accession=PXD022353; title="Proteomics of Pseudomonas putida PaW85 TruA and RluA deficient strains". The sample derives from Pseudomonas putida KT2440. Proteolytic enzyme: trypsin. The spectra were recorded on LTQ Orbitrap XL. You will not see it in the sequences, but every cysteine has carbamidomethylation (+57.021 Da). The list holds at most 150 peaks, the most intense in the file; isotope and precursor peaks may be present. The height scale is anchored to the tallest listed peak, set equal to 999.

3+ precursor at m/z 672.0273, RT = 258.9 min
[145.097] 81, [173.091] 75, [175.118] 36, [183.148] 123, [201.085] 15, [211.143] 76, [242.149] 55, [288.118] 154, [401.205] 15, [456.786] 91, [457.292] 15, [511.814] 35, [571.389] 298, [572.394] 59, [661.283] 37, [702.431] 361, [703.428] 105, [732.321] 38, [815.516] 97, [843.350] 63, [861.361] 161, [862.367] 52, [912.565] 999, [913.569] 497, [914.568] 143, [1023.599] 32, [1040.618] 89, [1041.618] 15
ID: TADLMEAEIQPLMGLLIR
Reliability: very strong
PTMs: none; Calculated mass: 2013.0639 Da; Mass error: -1.9 ppm; Explained intensity: 99%; Bond coverage: 12 of 17; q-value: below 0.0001; Species: Pseudomonas putida; Neutral mass: 2013.060 Da; Residues the ladder does not order: T1-A2, M5-E6, G14-I17
Peak assignments: [(175.118, "y1"), (571.389, "y5"), (702.431, "y6"), (815.516, "y7"), (912.565, "y8"), (456.786, "y8^2+"), (1040.618, "y9"), (173.091, "b2"), (288.118, "b3"), (401.205, "b4"), (661.283, "b6"), (732.321, "b7"), (861.361, "b8"), (1023.599, "y9-17"), (843.350, "b8-18"), (145.097, "a2"), (183.148, "PL-28 internal"), (201.085, "EA internal"), (211.143, "PL internal"), (242.149, "IQ internal"), (457.292, "y8^2+ isotope"), (572.394, "y5 isotope"), (703.428, "y6 isotope"), (862.367, "b8 isotope"), (913.569, "y8 isotope"), (914.568, "y8 2nd isotope"), (1041.618, "y9 isotope")]